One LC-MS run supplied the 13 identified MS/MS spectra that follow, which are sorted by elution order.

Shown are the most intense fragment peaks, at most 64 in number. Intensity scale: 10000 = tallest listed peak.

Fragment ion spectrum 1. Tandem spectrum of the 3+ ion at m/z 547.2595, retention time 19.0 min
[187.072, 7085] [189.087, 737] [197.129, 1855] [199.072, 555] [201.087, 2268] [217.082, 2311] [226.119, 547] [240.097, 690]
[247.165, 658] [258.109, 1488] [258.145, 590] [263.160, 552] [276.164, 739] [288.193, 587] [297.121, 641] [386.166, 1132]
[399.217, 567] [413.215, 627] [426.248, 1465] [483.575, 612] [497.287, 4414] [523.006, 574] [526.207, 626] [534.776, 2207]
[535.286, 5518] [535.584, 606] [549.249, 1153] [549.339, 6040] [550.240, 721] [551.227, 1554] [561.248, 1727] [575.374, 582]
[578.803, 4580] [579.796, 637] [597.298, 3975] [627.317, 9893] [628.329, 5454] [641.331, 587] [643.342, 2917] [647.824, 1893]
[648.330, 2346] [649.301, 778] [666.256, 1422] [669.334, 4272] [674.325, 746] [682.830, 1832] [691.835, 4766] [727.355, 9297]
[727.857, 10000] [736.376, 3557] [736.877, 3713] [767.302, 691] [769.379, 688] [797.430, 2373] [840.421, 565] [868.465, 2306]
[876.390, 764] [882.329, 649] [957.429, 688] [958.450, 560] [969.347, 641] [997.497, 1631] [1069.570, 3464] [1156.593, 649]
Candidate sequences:
- GEAEGQAEAKGDAPGPR | 0.99
Precursor error: -1.9 ppm
Intensity explained: 46%
Source protein: Cell growth regulator with EF hand domain protein 1 (CGREF1, Q99674)
Protein's organism: Homo sapiens
Order not fixed by the main ion series: G1-E2, G5-Q6, A7-E8, G11-D12, P14-R17
What each peak is: 187.072 (b2), 226.119 (APG internal), 240.097 (b3-H2O), 258.109 (b3), 386.166 (AEGQ internal), 399.217 (y8 2+), 426.248 (y4), 497.287 (y5), 534.776 (y11 2+), 627.317 (y13 2+), 669.334 (y7), 682.830 (y14-H2O 2+), 691.835 (y14 2+), 727.355 (y15 2+), 727.857 (y15 2+ M+1), 797.430 (y8), 868.465 (y9)

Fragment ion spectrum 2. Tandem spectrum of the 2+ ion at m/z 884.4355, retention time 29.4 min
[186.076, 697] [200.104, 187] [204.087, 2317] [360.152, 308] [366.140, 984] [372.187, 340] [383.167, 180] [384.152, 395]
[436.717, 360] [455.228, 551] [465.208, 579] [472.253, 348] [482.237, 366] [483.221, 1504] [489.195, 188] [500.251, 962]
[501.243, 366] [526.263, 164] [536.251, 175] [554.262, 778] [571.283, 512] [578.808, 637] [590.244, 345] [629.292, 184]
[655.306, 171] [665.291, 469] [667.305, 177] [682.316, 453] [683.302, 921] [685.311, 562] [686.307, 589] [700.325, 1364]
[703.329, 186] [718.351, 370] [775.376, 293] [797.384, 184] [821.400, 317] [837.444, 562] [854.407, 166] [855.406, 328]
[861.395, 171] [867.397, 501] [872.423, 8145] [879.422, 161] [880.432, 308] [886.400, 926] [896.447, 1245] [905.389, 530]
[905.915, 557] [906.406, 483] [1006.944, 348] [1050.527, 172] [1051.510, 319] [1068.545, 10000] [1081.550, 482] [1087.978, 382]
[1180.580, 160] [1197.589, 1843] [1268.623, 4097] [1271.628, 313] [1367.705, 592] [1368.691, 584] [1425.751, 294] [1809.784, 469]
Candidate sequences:
- GAASNVAEPVPGPTGGSSGR | 0.90
Precursor error: +1.0 ppm
Intensity explained: 69%
Source protein: Fibroblast growth factor-binding protein 3 (FGFBP3, Q8TAT2)
Protein's organism: Homo sapiens
Order not fixed by the main ion series: G1-A3, S4-N5, P13-R20
What each peak is: 200.104 (b3), 372.187 (ASNV internal), 383.167 (b5-H2O), 384.152 (b5-NH3), 436.717 (y10 2+), 472.253 (a6), 482.237 (b6-H2O), 483.221 (b6-NH3), 500.251 (b6), 526.263 (y12-NH3 2+), 554.262 (b7-NH3), 571.283 (b7), 682.316 (b8-H2O), 683.302 (b8-NH3), 700.325 (b8), 718.351 (y8), 775.376 (y9), 797.384 (b9), 854.407 (y10-H2O), 855.406 (y10-NH3), 872.423 (y10), 879.422 (b10-NH3), 896.447 (b10), 1050.527 (b12), 1051.510 (y12-NH3), 1068.545 (y12), 1180.580 (y13-NH3), 1197.589 (y13), 1268.623 (y14), 1367.705 (y15)

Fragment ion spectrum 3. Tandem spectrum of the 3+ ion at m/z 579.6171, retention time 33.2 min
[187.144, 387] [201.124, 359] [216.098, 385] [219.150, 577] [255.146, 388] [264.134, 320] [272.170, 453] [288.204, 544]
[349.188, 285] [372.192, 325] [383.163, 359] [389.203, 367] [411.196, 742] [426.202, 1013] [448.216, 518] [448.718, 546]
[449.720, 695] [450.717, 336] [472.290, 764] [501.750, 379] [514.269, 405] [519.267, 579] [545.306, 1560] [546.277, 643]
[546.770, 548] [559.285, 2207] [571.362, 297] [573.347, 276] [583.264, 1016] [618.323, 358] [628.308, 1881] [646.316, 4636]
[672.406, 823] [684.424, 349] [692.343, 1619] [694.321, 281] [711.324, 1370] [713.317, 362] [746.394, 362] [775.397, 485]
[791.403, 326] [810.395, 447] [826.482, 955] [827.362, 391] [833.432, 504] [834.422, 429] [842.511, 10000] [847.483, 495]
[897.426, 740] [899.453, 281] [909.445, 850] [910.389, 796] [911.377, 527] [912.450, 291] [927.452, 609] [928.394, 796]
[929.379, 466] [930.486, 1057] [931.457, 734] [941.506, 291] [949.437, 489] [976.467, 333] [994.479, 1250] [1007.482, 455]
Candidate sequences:
- RISSDSPPSVQFM[+15.9949]NR | 0.99
Precursor error: -1.0 ppm
Intensity explained: 35%
Source protein: C-X-C motif chemokine 16 (CXCL16, Q9H2A7)
Protein's organism: Homo sapiens
Order not fixed by the main ion series: R1-D5, F12-R15
What each peak is: 372.192 (b7 2+), 519.267 (y4-CH4SO), 559.285 (b5), 583.264 (y4), 618.323 (a6), 628.308 (b6-H2O), 646.316 (b6), 711.324 (y5), 746.394 (y6-CH4SO), 810.395 (y6), 833.432 (y7-CH4SO), 897.426 (y7), 909.445 (b9-H2O), 927.452 (b9), 930.486 (y8-CH4SO), 976.467 (y8-H2O), 994.479 (y8)

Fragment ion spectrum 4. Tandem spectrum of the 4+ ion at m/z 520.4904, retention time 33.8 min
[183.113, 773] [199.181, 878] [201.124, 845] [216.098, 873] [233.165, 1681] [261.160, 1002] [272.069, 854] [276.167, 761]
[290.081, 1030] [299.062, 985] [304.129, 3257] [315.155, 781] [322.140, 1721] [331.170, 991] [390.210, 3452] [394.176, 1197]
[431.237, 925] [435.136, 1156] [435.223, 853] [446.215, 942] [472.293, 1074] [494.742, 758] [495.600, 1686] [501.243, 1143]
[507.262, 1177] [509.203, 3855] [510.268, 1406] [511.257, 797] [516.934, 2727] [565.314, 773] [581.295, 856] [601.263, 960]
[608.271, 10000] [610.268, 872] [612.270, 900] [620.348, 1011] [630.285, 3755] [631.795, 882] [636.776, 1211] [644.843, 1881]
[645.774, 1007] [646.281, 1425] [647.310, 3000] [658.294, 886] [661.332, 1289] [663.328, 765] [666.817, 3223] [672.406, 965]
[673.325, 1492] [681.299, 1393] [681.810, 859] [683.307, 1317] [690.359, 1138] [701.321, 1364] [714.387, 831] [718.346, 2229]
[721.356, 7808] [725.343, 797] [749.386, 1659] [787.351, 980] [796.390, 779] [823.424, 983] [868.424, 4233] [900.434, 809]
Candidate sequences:
- EC[+57.0215]YLKHDLC[+57.0215]AAAQENTR | 0.90
Precursor error: +0.7 ppm
Intensity explained: 23%
Source protein: Stanniocalcin-2 (STC2, O76061)
Protein's organism: Homo sapiens
Order not fixed by the main ion series: E1-C2, Y3-C9, Q13-E14, T16-R17
What each peak is: 272.069 (b2-H2O), 276.167 (y2), 290.081 (b2), 315.155 (y5-H2O 2+), 390.210 (y3), 435.136 (b3-H2O), 501.243 (y4-H2O), 601.263 (b9-H2O 2+), 610.268 (b9 2+), 630.285 (y5-NH3), 636.776 (b10-H2O 2+), 647.310 (y5), 681.299 (b11 2+), 701.321 (y6-NH3), 718.346 (y6)

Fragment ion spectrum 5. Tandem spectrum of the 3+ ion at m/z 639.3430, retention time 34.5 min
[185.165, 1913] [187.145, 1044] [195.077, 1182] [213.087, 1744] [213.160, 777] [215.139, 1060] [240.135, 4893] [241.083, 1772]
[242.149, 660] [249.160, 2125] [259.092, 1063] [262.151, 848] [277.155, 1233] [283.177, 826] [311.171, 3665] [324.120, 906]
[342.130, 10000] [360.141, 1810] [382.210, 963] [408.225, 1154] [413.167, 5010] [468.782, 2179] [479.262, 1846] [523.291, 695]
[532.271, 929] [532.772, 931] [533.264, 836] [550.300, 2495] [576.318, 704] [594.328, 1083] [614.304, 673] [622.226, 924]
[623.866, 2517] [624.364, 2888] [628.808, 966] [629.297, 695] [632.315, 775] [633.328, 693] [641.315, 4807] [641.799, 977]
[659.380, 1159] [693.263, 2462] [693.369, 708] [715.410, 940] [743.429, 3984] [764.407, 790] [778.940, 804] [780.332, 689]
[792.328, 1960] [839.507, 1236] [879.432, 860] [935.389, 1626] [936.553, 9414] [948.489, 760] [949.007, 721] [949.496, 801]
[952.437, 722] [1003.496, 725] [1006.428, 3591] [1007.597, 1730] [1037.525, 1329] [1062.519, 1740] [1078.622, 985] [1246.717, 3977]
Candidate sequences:
- [+42.0106]-SETAPAAPAAAPPAEKAPVK | 0.90
Precursor error: +1.1 ppm
Intensity explained: 56%
Source protein: Histone H1.2 (H1-2, P16403)
Protein's organism: Homo sapiens
Order not fixed by the main ion series: S1-E2, P5-A6, P8-A9, P13-K20
What each peak is: 240.135 (APA internal), 241.083 (b2-H2O), 259.092 (b2), 311.171 (APAA internal), 342.130 (b3-H2O), 360.141 (b3), 408.225 (PAAPA internal), 413.167 (b4-H2O), 468.782 (y9 2+), 479.262 (PAAPAA internal), 523.291 (PPAEK internal), 594.328 (PPAEKA internal), 623.866 (y13 2+), 624.364 (y13 2+ M+1), 633.328 (precursor-H2O 3+), 659.380 (y14 2+), 743.429 (y16 2+), 778.940 (y17 2+), 839.507 (y8), 936.553 (y9), 1007.597 (y10), 1078.622 (y11), 1246.717 (y13)

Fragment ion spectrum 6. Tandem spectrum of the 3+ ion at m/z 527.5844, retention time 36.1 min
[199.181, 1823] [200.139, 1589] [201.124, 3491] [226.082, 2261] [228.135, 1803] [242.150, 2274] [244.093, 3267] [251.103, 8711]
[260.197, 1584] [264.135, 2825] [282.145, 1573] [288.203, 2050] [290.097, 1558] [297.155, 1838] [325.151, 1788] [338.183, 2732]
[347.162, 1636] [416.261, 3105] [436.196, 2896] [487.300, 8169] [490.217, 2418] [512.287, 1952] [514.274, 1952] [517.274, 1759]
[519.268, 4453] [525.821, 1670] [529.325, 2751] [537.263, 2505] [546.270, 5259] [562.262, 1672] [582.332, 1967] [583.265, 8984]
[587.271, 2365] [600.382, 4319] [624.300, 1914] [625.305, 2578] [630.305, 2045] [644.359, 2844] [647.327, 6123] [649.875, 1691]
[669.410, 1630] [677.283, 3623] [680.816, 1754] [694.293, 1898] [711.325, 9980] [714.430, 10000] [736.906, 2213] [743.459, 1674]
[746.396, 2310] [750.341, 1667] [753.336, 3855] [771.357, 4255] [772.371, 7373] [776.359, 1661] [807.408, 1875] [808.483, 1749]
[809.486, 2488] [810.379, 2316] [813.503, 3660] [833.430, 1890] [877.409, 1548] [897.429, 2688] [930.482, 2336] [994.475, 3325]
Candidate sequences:
- ISSDSPPSVQFM[+15.9949]NR | 0.99
Precursor error: +0.8 ppm
Intensity explained: 41%
Source protein: C-X-C motif chemokine 16 (CXCL16, Q9H2A7)
Protein's organism: Homo sapiens
Order not fixed by the main ion series: I1-S2, S3-S5, M12-R14
What each peak is: 201.124 (b2), 264.135 (SPP-H2O internal), 282.145 (SPP internal), 290.097 (SSD internal), 436.196 (y3), 490.217 (b5), 514.274 (y9-CH4SO 2+), 519.268 (y4-CH4SO), 537.263 (y9-H2O 2+), 546.270 (y9 2+), 583.265 (y4), 587.271 (b6), 647.327 (y5-CH4SO), 694.293 (y5-NH3), 711.325 (y5), 746.396 (y6-CH4SO), 753.336 (b8-H2O), 771.357 (b8), 810.379 (y6), 833.430 (y7-CH4SO), 897.429 (y7), 930.482 (y8-CH4SO), 994.475 (y8)

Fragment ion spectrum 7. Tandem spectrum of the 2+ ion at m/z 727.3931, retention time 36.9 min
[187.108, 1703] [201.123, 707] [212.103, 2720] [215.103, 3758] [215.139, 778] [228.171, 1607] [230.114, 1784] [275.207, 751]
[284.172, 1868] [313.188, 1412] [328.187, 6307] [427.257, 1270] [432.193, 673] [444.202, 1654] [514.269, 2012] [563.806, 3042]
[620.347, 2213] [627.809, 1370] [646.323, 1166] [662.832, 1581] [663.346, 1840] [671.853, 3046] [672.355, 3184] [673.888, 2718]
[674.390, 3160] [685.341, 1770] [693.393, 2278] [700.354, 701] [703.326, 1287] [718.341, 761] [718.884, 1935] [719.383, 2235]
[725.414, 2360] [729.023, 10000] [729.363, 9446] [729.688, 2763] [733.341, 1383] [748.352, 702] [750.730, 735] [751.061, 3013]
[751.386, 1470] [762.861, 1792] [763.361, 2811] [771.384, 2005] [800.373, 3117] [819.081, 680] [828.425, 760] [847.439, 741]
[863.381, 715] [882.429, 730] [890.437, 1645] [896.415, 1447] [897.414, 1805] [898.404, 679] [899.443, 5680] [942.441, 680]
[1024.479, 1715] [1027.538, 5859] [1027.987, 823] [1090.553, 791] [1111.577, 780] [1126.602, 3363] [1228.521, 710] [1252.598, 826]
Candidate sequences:
- DVIVKVDQIC[+57.0215]HK | 0.99
Precursor error: -2.9 ppm
Intensity explained: 35%
Source protein: SUMO-activating enzyme subunit 1 (SAE1, Q9UBE0)
Protein's organism: Homo sapiens
Order not fixed by the main ion series: D1-V2, Q8-I9, H11-K12
What each peak is: 187.108 (a2), 215.103 (b2), 284.172 (y2), 328.187 (b3), 427.257 (b4), 444.202 (y3), 514.269 (y8 2+), 563.806 (y9 2+), 620.347 (y10 2+), 685.341 (y5), 718.884 (precursor-NH3 2+), 719.383 (precursor-NH3 2+ M+1), 800.373 (y6), 899.443 (y7), 1027.538 (y8), 1126.602 (y9)

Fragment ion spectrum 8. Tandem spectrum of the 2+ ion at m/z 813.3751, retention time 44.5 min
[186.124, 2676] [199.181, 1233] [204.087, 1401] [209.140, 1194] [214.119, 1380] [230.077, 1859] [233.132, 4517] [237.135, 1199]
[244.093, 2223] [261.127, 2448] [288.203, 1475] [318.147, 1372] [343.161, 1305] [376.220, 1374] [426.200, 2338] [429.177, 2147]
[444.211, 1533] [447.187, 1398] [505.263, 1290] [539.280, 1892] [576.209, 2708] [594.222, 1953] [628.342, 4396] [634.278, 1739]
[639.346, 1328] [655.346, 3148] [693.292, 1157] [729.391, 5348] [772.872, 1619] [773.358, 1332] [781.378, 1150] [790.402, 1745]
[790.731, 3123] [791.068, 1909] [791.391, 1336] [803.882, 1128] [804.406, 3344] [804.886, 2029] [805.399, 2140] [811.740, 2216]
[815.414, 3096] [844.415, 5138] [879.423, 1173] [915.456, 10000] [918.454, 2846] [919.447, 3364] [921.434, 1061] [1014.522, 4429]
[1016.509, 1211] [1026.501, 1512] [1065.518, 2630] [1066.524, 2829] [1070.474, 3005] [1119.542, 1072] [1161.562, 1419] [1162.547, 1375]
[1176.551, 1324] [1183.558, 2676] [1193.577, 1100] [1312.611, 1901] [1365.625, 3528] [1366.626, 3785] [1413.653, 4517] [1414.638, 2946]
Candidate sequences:
- M[+15.9949]LGDQFNGELEASAK | 0.99
Precursor error: -2.9 ppm
Intensity explained: 23%
Source protein: Bcl-2-like protein 15 (BCL2L15, Q5TBC7)
Protein's organism: Homo sapiens
Order not fixed by the main ion series: M1-L2, G8-L10, A12-K15
What each peak is: 233.132 (a2), 261.127 (b2), 318.147 (b3), 376.220 (y4), 505.263 (y5), 781.378 (precursor-CH4SO 2+), 804.406 (y8), 918.454 (y9), 1065.518 (y10), 1066.524 (y10 M+1), 1176.551 (y11-NH3), 1193.577 (y11), 1365.625 (y13), 1366.626 (y13 M+1)

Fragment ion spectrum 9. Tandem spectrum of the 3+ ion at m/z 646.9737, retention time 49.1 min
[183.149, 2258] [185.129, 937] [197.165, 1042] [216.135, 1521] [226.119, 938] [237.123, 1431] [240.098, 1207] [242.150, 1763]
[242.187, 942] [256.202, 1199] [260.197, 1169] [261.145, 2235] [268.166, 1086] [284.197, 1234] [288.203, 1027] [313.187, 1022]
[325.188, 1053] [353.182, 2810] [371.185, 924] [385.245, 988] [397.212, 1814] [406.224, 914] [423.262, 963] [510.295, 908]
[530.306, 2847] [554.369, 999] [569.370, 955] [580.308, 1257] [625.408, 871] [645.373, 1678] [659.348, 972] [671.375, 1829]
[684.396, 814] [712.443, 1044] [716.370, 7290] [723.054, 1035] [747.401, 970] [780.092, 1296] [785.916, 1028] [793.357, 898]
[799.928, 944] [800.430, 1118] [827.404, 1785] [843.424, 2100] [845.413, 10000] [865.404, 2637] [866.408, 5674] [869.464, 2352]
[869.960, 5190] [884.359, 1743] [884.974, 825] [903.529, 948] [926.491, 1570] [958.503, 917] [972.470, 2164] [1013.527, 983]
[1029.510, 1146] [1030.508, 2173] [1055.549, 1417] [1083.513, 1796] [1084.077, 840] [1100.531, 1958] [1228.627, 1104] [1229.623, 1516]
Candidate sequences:
- FSIQTM[+15.9949]C[+57.0215]PIEGEGNIAR | 0.90
Precursor error: +0.9 ppm
Intensity explained: 26%
Source protein: Aminoacyl tRNA synthase complex-interacting multifunctional protein 2 (AIMP2, Q13155)
Protein's organism: Homo sapiens
Order not fixed by the main ion series: F1-C7, G13-R17
What each peak is: 530.306 (y5), 659.348 (y6), 716.370 (y7), 827.404 (y8-H2O), 845.413 (y8), 884.359 (b7), 958.503 (y9), 1030.508 (b9-CH4SO), 1055.549 (y10)

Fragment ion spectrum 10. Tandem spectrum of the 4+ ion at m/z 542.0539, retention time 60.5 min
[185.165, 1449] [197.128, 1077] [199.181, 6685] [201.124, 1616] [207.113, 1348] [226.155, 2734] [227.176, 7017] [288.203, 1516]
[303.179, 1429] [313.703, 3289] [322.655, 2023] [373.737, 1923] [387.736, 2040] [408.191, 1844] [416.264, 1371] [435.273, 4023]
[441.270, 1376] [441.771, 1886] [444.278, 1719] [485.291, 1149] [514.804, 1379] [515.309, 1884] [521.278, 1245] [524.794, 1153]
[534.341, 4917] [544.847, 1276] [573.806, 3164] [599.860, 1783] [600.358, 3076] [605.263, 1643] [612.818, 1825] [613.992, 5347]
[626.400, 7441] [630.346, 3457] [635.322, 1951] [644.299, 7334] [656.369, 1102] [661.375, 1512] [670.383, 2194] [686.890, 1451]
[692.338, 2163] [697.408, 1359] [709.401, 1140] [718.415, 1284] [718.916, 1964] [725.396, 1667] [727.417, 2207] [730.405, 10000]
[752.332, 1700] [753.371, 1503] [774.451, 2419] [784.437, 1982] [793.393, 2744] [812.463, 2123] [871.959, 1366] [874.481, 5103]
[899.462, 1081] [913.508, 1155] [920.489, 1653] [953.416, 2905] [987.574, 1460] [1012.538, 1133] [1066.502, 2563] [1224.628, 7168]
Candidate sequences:
- LLVPGKIQHILC[+57.0215]TGNLC[+57.0215]TK | 0.99
Precursor error: +0.2 ppm
Intensity explained: 25%
Source protein: Vacuolar protein sorting-associated protein 29 (VPS29, Q9UBQ0)
Protein's organism: Homo sapiens
Order not fixed by the main ion series: G5-I10, C17-K19
What each peak is: 199.181 (a2), 227.176 (b2), 408.191 (y3), 485.291 (b9-NH3 2+), 521.278 (y4), 613.992 (y16 3+), 635.322 (y5), 661.375 (PGKIQH internal), 692.338 (y6), 793.393 (y7), 871.959 (y15 2+), 920.489 (y16 2+), 953.416 (y8), 1066.502 (y9)
Likely interfering peptide: AVPKPDLDSYVFLR, charge 3, m/z 540.63; its peaks: 288.203 (y2), 435.273 (y3), 534.341 (y4), 697.408 (y5), 784.437 (y6), 899.462 (y7), 1224.628 (y10)

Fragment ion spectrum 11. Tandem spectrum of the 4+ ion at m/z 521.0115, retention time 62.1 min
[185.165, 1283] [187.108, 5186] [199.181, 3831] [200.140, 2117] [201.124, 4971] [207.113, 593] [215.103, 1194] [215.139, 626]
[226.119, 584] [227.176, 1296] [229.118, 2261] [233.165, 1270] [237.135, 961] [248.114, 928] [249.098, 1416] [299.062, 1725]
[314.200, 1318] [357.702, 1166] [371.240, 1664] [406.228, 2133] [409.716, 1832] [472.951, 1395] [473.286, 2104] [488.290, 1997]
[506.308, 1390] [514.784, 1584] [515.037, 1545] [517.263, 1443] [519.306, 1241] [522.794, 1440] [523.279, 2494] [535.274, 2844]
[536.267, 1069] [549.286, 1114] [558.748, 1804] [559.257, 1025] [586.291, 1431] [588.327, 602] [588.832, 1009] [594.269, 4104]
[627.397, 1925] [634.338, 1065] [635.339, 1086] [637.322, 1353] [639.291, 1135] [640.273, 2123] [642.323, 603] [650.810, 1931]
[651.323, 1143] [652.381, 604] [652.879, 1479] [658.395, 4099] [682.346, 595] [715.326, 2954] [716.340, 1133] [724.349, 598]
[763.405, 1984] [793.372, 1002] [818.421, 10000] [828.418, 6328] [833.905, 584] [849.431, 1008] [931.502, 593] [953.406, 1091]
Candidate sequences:
- DAKDYADSIHAIFVETSAK | 0.90
Precursor error: +2.7 ppm
Intensity explained: 20%
Source protein: Ras-related protein Rab-22A (RAB22A, Q9UL26)
Protein's organism: Homo sapiens
Order not fixed by the main ion series: D1-H10, T16-K19
What each peak is: 200.140 (y2-H2O), 201.124 (y2-NH3), 406.228 (y4), 517.263 (y5-H2O), 535.274 (y5), 558.748 (b10 2+), 594.269 (b11 2+), 634.338 (y6), 650.810 (b12 2+), 724.349 (b13 2+)

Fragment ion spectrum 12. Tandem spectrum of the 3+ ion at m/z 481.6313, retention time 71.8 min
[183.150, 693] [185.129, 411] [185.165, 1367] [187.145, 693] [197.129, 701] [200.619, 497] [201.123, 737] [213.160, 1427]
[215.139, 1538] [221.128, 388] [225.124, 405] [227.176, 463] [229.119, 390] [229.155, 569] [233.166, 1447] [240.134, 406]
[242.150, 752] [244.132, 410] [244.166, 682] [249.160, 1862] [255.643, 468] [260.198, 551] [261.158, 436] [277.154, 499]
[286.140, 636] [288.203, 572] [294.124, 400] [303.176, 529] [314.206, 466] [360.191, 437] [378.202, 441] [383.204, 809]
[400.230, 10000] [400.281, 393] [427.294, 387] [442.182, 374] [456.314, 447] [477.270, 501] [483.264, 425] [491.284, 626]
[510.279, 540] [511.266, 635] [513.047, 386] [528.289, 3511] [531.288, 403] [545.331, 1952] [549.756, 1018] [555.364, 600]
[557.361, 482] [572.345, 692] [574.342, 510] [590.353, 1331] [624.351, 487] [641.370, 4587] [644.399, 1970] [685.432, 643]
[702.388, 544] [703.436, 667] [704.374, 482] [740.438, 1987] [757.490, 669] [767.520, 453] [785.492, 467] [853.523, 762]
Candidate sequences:
- LYTLVLVLQPQR | 0.99
Precursor error: +4.4 ppm
Intensity explained: 64%
Source protein: Oxidized purine nucleoside triphosphate hydrolase (NUDT1, P36639)
Protein's organism: Homo sapiens
Order not fixed by the main ion series: L1-Y2, Q11-R12
What each peak is: 185.165 (LV-CO internal), 187.145 (TL-CO internal), 197.129 (TL-H2O internal), 200.619 (y3 2+), 213.160 (LV internal), 215.139 (TL internal), 242.150 (LQ internal), 249.160 (a2), 277.154 (b2), 303.176 (y2), 314.206 (TLV internal), 360.191 (b3-H2O), 378.202 (b3), 383.204 (y3-NH3), 400.230 (y3), 477.270 (YTLV internal), 491.284 (b4), 510.279 (y4-H2O), 511.266 (y4-NH3), 528.289 (y4), 572.345 (b5-H2O), 590.353 (b5), 624.351 (y5-NH3), 641.370 (y5), 685.432 (b6-H2O), 703.436 (b6), 740.438 (y6), 853.523 (y7)

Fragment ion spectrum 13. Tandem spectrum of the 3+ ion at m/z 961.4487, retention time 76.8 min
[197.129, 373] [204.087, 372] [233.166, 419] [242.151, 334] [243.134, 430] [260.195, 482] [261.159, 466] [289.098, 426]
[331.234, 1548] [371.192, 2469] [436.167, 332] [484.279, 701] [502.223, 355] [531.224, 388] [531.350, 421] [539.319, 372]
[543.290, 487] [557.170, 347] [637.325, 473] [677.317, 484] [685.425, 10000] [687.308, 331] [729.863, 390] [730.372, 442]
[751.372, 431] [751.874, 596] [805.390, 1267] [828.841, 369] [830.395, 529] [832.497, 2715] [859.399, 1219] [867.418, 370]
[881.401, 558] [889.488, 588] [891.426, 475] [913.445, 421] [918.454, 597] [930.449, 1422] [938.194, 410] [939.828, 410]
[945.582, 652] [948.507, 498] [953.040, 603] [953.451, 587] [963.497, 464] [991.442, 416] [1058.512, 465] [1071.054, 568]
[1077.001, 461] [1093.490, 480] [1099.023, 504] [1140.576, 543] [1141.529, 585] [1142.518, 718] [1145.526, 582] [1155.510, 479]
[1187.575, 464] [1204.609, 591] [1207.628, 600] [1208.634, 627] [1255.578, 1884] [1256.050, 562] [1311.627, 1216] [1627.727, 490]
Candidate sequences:
- IEQLC[+57.0215]SGAAYC[+57.0215]QFM[+15.9949]DM[+15.9949]LFPGSIALK | 0.99
Precursor error: +2.9 ppm
Intensity explained: 55%
Source protein: Microtubule-associated protein RP/EB family member 1 (MAPRE1, Q15691)
Protein's organism: Homo sapiens
Order not fixed by the main ion series: I1-E2, C5-A8, C11-Q12, F13-M14, D15-M16, P19-G20, S21-I22, L24-K25
What each peak is: 233.166 (LF-CO internal), 242.151 (QL internal), 243.134 (b2), 260.195 (y2), 261.159 (LF internal), 289.098 (C[+57.0215]Q internal), 331.234 (y3), 371.192 (b3), 436.167 (C[+57.0215]QF internal), 484.279 (b4), 531.224 (EQLC[+57.0215] internal), 531.350 (y5), 539.319 (PGSIAL internal), 557.170 (FM[+15.9949]DM[+15.9949] internal), 685.425 (y7), 751.372 (y13 2+), 751.874 (y13 2+ M+1), 832.497 (y8), 859.399 (b8), 930.449 (b9), 945.582 (y9), 1093.490 (b10), 1207.628 (y11), 1208.634 (y11 M+1)

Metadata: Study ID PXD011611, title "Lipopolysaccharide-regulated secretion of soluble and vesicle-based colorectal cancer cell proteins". The sample was obtained from Homo sapiens. Six colorectal cancer cell lines were exposed to lipopolysaccharide or left untreated to mimic perioperative bacterial product exposure. Their secretomes were split into soluble and extracellular vesicle fractions and profiled by label-free proteomics. Recorded for this sample: health: colorectal cancer. Protein cleavage by trypsin. How were the spectra acquired? On Q Exactive, using HCD.